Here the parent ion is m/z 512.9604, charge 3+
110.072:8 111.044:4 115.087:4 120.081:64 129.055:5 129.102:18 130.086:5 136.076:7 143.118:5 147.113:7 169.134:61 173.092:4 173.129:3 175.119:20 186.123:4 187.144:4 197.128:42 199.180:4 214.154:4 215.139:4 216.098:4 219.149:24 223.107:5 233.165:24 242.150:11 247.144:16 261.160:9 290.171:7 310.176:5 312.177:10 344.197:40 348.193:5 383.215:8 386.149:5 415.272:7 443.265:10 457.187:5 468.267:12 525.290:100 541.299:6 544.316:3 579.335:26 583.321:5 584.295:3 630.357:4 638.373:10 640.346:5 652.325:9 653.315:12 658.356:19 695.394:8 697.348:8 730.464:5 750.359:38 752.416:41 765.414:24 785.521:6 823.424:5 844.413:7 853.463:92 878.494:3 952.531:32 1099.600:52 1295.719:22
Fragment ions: imm(H) at 110.07; imm(F) at 120.08; PV-CO internal at 169.13; y1 at 175.12; PV internal at 197.13; a3 at 214.15; TGG internal at 216.10; VF-CO internal at 219.15; b3 at 242.15; VF internal at 247.14; y2 at 312.18; PVF internal at 344.20; FVT internal at 348.19; PVFV internal at 443.27; y4 at 468.27; y5 at 525.29; y11-H2O^2+ at 541.30; PVFVT internal at 544.32; y6 at 638.37; y7 at 695.39; y8 at 752.42; y9 at 853.46; y10 at 952.53; y11 at 1099.60; y13 at 1295.72
Assignment: AGIPVFVTGGIGGVHR
Probability correct: 0.99
Chemical formula: C70H113N21O18 | Calculated mass: 1535.8572 Da | Error: +1.4 ppm | Share of listed intensity explained: 68% | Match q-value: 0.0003

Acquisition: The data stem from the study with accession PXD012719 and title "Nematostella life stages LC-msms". The specimen is from Nematostella vectensis. The enzyme used for digestion was trypsin. The instrument was Q Exactive. Fragments with a clear isotope pattern were recalculated as singly charged ions.